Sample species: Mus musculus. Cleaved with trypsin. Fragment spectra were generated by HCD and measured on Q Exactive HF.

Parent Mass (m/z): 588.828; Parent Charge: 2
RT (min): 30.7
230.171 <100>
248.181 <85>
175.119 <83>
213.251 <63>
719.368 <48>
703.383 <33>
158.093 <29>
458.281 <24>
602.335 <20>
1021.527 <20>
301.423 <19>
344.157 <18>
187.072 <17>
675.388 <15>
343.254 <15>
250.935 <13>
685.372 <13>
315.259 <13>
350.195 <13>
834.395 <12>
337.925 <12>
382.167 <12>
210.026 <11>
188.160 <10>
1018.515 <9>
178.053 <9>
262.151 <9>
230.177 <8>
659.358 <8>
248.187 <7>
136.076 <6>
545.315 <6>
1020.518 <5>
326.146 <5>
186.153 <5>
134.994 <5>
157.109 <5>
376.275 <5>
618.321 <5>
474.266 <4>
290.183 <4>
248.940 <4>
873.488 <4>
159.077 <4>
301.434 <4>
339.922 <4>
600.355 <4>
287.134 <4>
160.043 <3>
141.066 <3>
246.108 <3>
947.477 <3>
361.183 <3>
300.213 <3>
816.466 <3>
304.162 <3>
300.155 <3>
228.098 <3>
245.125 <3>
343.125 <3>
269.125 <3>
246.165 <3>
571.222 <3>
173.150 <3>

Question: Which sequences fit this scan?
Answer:
- [TMT6plex]-LDSGTLGER, very strong

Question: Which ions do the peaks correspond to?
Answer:
175.119 → y1
304.162 → y2
361.183 → y3
474.266 → y4
719.368 → y7
834.395 → y8
343.254 → b1
458.281 → b2
545.315 → b3
602.335 → b4
703.383 → b5
816.466 → b6
873.488 → b7
157.109 → y1-H2O
158.093 → y1-NH3
287.134 → y2-NH3
344.157 → y3-NH3
685.372 → b5-H2O
315.259 → a1
675.388 → a5
228.098 → int SGT-H2O
246.108 → int SGT
300.155 → int LGE
230.171 → tag ion

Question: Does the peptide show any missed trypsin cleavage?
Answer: Missed cleavages: none.

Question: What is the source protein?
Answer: Centrosome-associated protein ALMS1 (Alms1, Q8K4E0), residues 2192 to 2200.